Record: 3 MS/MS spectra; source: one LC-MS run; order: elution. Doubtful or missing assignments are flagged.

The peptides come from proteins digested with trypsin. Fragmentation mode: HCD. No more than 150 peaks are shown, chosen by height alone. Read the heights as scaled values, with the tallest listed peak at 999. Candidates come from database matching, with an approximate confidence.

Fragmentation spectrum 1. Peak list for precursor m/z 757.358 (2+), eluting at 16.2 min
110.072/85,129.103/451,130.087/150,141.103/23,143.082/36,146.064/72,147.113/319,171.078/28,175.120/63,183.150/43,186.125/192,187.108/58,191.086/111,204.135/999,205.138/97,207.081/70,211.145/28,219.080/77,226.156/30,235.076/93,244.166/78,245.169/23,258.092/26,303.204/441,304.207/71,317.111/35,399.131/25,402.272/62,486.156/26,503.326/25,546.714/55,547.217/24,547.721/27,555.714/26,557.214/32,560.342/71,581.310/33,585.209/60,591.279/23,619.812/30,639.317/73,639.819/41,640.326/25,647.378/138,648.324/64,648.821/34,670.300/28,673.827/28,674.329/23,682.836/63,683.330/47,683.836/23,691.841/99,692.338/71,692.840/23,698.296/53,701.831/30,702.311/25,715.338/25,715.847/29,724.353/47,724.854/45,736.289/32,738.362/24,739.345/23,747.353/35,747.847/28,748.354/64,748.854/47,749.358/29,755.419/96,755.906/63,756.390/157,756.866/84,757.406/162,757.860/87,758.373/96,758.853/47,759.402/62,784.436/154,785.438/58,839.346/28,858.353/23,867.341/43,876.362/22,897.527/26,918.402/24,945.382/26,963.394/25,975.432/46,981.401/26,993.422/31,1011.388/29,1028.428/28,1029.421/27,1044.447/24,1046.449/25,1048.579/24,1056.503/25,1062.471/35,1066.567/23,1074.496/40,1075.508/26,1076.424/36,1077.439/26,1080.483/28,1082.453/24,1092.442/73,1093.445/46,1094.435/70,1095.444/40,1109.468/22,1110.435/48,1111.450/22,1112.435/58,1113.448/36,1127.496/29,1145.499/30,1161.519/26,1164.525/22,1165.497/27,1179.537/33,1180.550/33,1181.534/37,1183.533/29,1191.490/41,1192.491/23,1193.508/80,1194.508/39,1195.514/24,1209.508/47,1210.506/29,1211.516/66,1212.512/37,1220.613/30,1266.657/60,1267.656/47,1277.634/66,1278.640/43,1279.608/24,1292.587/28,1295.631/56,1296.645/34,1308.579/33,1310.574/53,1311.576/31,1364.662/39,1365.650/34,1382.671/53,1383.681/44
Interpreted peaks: 147.113 = y1, 204.135 = y2, 303.204 = y3, 402.272 = y4, 503.326 = y5, 560.342 = y6, 647.378 = y7, 1066.567 = y10, 619.812 = y12^2+, 1295.631 = y13, 648.324 = y13^2+, 1382.671 = y14, 691.841 = y14^2+, 219.080 = b2, 867.341 = b8, 1211.516 = b12, 1310.574 = b13, 129.103 = y1-H2O, 130.087 = y1-NH3, 186.125 = y2-H2O, 187.108 = y2-NH3, 1220.613 = y12-H2O, 1277.634 = y13-H2O, 639.317 = y13-H2O^2+, 1364.662 = y14-H2O, 682.836 = y14-H2O^2+, 258.092 = b3-H2O, 1094.435 = b11-H2O, 1193.508 = b12-H2O, 191.086 = a2, 839.346 = a8, 748.354 = precursor-H2O^2+, 317.111 = int SGGD, 110.072 = imm H, 205.138 = y2 isotope, 304.207 = y3 isotope, 639.819 = y13-H2O^2+ isotope, 640.326 = y13-H2O^2+ 2nd isotope, 648.821 = y13^2+ isotope, 692.338 = y14^2+ isotope, 692.840 = y14^2+ 2nd isotope, 748.854 = precursor-H2O^2+ isotope, 749.358 = precursor-H2O^2+ 2nd isotope, 1095.444 = b11-H2O isotope, 1194.508 = b12-H2O isotope, 1195.514 = b12-H2O 2nd isotope, 1212.512 = b12 isotope, 1278.640 = y13-H2O isotope, 1296.645 = y13 isotope, 1311.576 = b13 isotope, 1383.681 = y14 isotope
Call: MSGGDH(ox)IH(ox)SGTVVGK
P(correct): 75%
Also possible: another sequence or form, 25%

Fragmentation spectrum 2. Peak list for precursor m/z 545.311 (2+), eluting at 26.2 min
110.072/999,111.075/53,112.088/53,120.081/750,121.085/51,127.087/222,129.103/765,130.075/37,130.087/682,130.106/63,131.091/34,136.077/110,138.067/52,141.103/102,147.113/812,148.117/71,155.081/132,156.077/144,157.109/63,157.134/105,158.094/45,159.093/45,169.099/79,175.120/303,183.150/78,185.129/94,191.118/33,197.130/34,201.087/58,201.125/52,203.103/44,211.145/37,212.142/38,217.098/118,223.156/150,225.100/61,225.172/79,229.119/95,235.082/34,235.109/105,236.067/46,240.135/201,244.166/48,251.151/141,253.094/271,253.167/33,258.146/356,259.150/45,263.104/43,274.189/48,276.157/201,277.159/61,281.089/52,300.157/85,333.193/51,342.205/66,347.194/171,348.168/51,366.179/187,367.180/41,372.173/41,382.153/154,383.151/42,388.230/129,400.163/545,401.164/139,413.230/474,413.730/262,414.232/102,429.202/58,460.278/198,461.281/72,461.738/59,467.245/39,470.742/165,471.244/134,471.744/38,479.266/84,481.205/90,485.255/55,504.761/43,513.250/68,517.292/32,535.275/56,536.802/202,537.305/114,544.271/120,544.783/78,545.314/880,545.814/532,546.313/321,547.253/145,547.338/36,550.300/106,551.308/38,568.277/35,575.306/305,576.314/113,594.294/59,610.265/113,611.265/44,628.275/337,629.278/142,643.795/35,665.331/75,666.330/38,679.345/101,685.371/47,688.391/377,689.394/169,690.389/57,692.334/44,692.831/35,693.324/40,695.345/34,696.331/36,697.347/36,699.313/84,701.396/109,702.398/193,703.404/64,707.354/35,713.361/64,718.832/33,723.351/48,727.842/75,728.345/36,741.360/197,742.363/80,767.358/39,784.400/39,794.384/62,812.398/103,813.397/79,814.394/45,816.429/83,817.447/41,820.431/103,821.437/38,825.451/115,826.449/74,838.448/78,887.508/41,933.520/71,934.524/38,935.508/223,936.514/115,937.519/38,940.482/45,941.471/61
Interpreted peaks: 175.120 = y1, 274.189 = y2, 388.230 = y3, 707.354 = y6, 820.431 = y7, 933.520 = y8, 702.398 = b6, 816.429 = b7, 157.109 = y1-H2O, 158.094 = y1-NH3, 485.255 = y4-H2O, 253.167 = b2-NH3, 212.142 = b4-NH3^2+, 685.371 = b6-NH3, 536.802 = precursor-NH3^2+, 545.314 = precursor^2+, 112.088 = imm R-NH3, 120.081 = imm F, 121.085 = imm F isotope, 537.305 = precursor-NH3^2+ isotope, 545.814 = precursor^2+ isotope, 546.313 = precursor^2+ 2nd isotope, 703.404 = b6 isotope, 821.437 = y7 isotope, 934.524 = y8 isotope
Call: RIIGFDNVR
P(correct): 60%
Also possible: another sequence or form, 40%

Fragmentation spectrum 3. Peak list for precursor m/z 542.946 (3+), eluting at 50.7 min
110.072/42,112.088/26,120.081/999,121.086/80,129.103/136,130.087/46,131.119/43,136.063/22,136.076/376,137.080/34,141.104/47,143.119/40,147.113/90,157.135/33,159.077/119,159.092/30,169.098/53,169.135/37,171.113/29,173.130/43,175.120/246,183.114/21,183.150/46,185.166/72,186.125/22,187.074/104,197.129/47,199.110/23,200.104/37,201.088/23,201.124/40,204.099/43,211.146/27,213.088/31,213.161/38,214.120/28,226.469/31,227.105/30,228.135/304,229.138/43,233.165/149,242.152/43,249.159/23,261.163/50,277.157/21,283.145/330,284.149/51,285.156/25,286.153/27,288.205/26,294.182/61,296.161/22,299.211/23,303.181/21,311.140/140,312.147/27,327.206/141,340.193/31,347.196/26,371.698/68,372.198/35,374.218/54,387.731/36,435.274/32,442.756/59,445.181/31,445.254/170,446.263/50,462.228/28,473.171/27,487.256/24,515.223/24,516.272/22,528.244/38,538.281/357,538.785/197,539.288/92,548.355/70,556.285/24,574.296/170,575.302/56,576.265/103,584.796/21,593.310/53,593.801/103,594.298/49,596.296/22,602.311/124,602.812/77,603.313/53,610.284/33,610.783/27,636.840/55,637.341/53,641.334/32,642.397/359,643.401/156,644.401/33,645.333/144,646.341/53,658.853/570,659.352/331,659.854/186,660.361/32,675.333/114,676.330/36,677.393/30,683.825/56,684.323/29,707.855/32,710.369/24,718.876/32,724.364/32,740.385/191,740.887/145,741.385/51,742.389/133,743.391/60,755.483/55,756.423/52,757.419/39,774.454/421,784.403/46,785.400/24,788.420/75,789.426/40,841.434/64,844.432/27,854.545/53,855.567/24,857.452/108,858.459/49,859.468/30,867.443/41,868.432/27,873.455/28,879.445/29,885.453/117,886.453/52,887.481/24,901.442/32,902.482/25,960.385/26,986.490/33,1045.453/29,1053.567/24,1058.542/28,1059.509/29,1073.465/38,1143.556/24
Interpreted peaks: none
Call: no reliable match